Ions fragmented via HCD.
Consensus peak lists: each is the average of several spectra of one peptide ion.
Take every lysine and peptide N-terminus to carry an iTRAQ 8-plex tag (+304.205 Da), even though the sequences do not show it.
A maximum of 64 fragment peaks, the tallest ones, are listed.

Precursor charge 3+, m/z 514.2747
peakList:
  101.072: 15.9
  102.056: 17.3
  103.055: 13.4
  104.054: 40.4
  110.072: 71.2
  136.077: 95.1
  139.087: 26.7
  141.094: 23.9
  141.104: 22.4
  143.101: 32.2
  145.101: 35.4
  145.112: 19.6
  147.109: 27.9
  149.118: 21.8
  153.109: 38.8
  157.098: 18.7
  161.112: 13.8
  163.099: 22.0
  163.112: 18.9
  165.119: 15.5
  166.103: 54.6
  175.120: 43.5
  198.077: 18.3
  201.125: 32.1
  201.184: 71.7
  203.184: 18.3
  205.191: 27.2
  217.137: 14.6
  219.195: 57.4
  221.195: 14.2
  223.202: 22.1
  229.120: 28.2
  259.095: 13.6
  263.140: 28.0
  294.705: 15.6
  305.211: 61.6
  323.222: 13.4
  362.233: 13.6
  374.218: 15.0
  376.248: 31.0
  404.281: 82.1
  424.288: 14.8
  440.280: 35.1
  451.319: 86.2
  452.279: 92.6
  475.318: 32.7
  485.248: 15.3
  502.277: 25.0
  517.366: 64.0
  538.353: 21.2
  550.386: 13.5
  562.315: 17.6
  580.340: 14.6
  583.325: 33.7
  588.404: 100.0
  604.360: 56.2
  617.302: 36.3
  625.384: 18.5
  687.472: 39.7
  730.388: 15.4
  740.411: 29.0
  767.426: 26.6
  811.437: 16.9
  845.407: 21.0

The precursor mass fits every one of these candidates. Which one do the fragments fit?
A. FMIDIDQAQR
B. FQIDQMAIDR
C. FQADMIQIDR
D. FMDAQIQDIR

The peptide is FMIDIDQAQR (A). Count of matched b and y ions: 9 for A, 3 for B, 3 for C and 3 for D.

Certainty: 0.99
Peak identities: 175.120 = y1; 374.218 = y3; 502.277 = y4; 617.302 = y5; 730.388 = y6; 845.407 = y7; 452.279 = b1; 583.325 = b2; 811.437 = b4; 485.248 = y4-NH3; 424.288 = a1; 101.072 = imm Q; 104.054 = imm M; 305.211 = cleaved tag